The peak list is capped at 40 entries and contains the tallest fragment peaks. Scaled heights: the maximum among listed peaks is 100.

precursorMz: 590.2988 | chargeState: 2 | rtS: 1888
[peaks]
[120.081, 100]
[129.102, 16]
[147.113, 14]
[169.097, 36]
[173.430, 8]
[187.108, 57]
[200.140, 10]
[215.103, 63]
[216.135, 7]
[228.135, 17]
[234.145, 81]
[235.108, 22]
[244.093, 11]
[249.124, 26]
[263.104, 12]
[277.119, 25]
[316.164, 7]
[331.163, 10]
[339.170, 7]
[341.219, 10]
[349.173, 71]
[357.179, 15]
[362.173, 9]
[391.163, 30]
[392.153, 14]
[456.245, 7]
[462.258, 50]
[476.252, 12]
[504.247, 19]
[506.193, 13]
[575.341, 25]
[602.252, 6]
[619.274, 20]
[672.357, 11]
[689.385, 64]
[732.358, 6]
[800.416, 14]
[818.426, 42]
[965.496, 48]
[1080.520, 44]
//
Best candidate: VDFENLIDSK (99%)
Molecular formula: C52H82N12O19; Monoisotopic mass: 1178.5819 Da; Precursor error: +1.0 ppm; Share of listed intensity explained: 90%; From protein: ATPase, AAA family (spoVK, D5RFJ7); Location: 164-173; Protein's organism: Fusobacterium nucleatum; Precursor neutral mass: 1178.583 Da
Fragment assignments:
120.081,imm F
129.102,y1-H2O
147.113,y1
187.108,a2
200.140,internal-NL-CO
215.103,b2
216.135,y2-H2O
228.135,internal-NL
234.145,y2
235.108,internal-DF-CO
244.093,internal-EN
249.124,internal-FE-CO
263.104,internal-DF
277.119,internal-FE
331.163,y3-H2O
339.170,internal-ENL-H2O
341.219,internal-NLI
349.173,y3
357.179,internal-ENL
362.173,b3
391.163,internal-FEN
456.245,internal-NLID
462.258,y4
504.247,internal-FENL
506.193,internal-DFEN
575.341,y5
672.357,y6-NH3
689.385,y6
800.416,y7-H2O
818.426,y7
965.496,y8
1080.520,y9

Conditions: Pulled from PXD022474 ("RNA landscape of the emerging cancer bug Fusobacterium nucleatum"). Sample species: Fusobacterium nucleatum subsp. nucleatum ATCC 23726. Sample conditions: strain: ATCC 23726. The protease here was trypsin. Measured on Orbitrap Fusion (HCD).